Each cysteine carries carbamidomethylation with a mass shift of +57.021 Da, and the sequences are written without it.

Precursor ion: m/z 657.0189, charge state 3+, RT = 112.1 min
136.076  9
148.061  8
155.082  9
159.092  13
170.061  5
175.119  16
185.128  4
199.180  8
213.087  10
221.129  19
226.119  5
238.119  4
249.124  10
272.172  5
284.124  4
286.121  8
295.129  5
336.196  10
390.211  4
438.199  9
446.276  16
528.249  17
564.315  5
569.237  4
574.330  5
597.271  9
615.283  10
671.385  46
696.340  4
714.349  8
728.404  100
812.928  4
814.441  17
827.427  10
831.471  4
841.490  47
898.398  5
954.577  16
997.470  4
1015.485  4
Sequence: ETAPGMLESVILGPQGLTR (0.90)
Modifications: none
Monoisotopic mass: 1968.0350 Da
Precursor mass error: -0.1 ppm
Explained intensity: 69%
Bond coverage: 7 of 18
Source protein: pyridoxal kinase (Pden_4457, A1BAH7)
Location: 189-207
Order not fixed by the main ion series: E1-V10, G16-T18
Annotated peaks: [(155.082, "internal PG"), (175.119, "y1"), (213.087, "b2-18"), (226.119, "internal PQ"), (284.124, "b3-18"), (286.121, "internal PGM"), (336.196, "y6^2+"), (438.199, "b5-18"), (446.276, "y4"), (528.249, "internal PGMLE"), (569.237, "b6-18"), (574.330, "y5"), (615.283, "internal PGMLES"), (671.385, "y6"), (728.404, "y7"), (841.490, "y8"), (898.398, "b9-18"), (954.577, "y9"), (997.470, "b10-18"), (1015.485, "b10")]

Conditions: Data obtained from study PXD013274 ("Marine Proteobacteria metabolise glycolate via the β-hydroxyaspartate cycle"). Taxonomy: Paracoccus denitrificans PD1222. Sample conditions: strain: PD1222; material: cells; time: mid-exponential phase; extract: SDS lysate, tryptic peptides (SP3). Peptides were produced with trypsin as the protease. Instrument | Q Exactive.